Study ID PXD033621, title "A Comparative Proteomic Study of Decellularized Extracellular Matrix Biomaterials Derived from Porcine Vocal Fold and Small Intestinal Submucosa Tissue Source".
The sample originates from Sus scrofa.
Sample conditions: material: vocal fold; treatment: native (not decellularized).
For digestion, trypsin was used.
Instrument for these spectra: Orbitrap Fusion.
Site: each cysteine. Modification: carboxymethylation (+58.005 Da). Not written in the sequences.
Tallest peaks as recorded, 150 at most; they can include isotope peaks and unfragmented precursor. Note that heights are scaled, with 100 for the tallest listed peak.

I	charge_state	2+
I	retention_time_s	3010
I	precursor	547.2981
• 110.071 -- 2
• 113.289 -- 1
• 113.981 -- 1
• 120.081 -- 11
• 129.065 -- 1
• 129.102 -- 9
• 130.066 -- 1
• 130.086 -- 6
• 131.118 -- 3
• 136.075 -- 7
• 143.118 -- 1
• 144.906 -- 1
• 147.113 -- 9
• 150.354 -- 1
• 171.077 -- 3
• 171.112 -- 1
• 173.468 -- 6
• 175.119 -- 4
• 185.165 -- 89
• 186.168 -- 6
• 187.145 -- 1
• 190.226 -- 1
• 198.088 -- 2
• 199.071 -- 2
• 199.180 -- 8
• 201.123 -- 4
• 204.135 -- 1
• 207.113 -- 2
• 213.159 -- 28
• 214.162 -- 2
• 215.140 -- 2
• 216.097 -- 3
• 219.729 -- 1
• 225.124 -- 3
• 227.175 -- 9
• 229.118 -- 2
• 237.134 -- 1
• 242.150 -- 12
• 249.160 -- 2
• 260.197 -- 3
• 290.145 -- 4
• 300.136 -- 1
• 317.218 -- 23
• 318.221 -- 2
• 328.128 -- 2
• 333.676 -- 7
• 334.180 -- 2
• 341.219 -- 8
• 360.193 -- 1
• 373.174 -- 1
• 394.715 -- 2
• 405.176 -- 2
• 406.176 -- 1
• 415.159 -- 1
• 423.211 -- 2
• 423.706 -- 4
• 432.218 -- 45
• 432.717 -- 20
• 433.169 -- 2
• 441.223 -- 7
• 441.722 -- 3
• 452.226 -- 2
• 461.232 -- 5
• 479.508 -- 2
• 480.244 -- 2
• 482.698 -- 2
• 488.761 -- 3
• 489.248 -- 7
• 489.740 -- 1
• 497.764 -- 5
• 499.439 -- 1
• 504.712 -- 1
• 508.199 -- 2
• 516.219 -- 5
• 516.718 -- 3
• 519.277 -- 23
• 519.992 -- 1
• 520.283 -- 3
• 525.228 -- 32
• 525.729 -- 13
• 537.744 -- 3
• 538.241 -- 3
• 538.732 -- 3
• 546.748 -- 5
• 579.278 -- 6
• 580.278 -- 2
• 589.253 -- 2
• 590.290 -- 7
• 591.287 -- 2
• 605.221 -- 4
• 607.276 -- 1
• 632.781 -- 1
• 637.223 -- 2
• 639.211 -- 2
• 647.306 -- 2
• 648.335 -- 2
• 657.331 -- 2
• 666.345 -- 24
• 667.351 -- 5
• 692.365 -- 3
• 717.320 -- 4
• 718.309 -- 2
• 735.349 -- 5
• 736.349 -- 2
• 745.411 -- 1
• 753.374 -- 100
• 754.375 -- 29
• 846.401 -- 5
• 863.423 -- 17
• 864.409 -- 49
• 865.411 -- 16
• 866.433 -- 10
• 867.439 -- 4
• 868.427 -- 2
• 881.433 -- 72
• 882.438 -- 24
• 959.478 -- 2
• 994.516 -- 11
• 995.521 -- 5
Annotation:
immonium F	120.081
y(1)-H2O	129.102
y(1)-NH3	130.086
internal-GL-CO	143.118
y(1)	147.113
internal-GL	171.112
a(2)	185.165
a(2) isotope	186.168
internal-QS-H2O	198.088
b(2)	213.159
b(2) isotope	214.162
internal-QS	216.097
internal-LQ	242.150
y(2)	260.197
y(3)	317.218
y(3) isotope	318.221
y(6)++	333.676
y(6)++ isotope	334.180
b(3)	341.219
internal-SDGL	373.174
y(8)-H2O++	432.218
y(8)-H2O++ isotope	432.717
y(8)++	441.223
y(8)++ isotope	441.722
y(9)-H2O++	488.761
y(9)-NH3++	489.248
y(9)++	497.764
y(5)	519.277
y(5) isotope	520.283
y(6)-H2O	648.335
y(6)	666.345
y(6) isotope	667.351
y(7)	753.374
y(7) isotope	754.375
y(8)-H2O	863.423
y(8)-NH3	864.409
y(8)-NH3 isotope	865.411
y(8)	881.433
y(8) isotope	882.438
y(9)	994.516
y(9) isotope	995.521
Top hit: VLQSFSDGLK 0.99
Mods: none; Error: +0.1 ppm; Explained intensity: 74%; Backbone bonds with an ion: 8 of 9; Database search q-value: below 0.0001; Neutral mass: 1092.582 Da; Order taken from the database: S6-D7